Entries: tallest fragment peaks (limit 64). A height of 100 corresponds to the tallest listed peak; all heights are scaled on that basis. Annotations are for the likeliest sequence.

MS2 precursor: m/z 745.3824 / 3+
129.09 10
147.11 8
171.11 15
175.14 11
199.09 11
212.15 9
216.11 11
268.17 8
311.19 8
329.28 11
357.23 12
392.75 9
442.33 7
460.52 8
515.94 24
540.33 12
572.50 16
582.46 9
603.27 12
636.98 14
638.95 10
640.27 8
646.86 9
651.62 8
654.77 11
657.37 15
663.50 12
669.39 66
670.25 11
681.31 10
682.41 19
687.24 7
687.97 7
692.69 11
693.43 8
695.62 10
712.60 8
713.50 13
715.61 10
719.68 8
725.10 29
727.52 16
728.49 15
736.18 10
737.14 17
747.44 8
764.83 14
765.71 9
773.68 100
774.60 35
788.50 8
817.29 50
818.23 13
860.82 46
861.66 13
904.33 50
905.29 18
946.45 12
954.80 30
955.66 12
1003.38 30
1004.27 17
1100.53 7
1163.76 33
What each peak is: y1 175.14; b3-H2O 212.15; y3-H2O 329.28; y6++ 357.23; y7++ 392.75; b10++ 442.33; y10++ 572.50; y17+++ 603.27; y18+++ 636.98; y19+++ 669.39; y6 713.50; y13++ 725.10; y14++ 773.68; y15++ 817.29; y16++ 860.82; y17++ 904.33; y18++ 954.80; y19++ 1003.38
Plausible peptides:
1. ASAPTSSSPPAHPFDALRPATR - 0.99
Elemental formula: C97H152N30O31
Theoretical neutral mass: 2233.1240 Da
Precursor error: +0.6 ppm
Matched intensity: 48%
Cleavages seen: 12 of 21
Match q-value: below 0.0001
Residues whose order the peaks leave open: A1-A3, A11-H12, P13-D15, L17-T21

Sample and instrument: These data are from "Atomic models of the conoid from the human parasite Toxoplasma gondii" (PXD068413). Biological source: Toxoplasma gondii. The protease here was trypsin. Data acquired on Orbitrap Eclipse. The fragment scans are low resolution (about ±0.5 m/z).